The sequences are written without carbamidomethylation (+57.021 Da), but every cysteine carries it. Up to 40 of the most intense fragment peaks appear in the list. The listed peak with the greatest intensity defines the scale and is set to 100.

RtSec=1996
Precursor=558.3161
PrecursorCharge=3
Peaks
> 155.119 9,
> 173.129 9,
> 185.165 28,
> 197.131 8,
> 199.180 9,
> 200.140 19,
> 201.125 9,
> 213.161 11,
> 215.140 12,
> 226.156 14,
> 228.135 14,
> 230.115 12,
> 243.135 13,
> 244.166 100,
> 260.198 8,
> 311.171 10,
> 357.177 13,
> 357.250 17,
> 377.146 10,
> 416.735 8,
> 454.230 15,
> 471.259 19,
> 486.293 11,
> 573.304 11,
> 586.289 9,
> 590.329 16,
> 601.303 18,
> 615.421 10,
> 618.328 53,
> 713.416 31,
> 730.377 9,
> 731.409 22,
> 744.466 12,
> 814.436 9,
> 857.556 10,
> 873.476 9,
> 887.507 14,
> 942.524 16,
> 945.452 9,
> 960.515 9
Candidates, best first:
- KLDNFLTQNIEIPK, confident
Modifications: none
Calculated mass: 1671.9196 Da
Precursor error: +4.1 ppm
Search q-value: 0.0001
Observed mass: 1671.926 Da
Fragment assignments: 197.131 internal LT-H2O; 200.140 internal NI-CO; 215.140 internal LT; 226.156 y(2)-H2O; 228.135 internal NI; 230.115 internal TQ; 243.135 internal IE; 244.166 y(2); 357.177 internal NIE; 357.250 y(3); 377.146 internal DNF; 416.735 b(7)++; 454.230 b(4)-NH3; 471.259 b(4); 486.293 y(4); 590.329 a(5); 601.303 b(5)-NH3; 618.328 b(5); 713.416 y(6); 731.409 b(6); 814.436 b(7)-H2O; 942.524 y(8); 960.515 b(8)

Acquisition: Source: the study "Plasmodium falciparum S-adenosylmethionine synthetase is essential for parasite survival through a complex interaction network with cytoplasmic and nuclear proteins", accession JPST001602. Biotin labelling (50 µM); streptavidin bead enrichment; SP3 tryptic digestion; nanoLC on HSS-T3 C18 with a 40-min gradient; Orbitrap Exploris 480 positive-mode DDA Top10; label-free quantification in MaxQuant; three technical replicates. Proteins were subjected to digestion with trypsin. Which fragmentation method? HCD.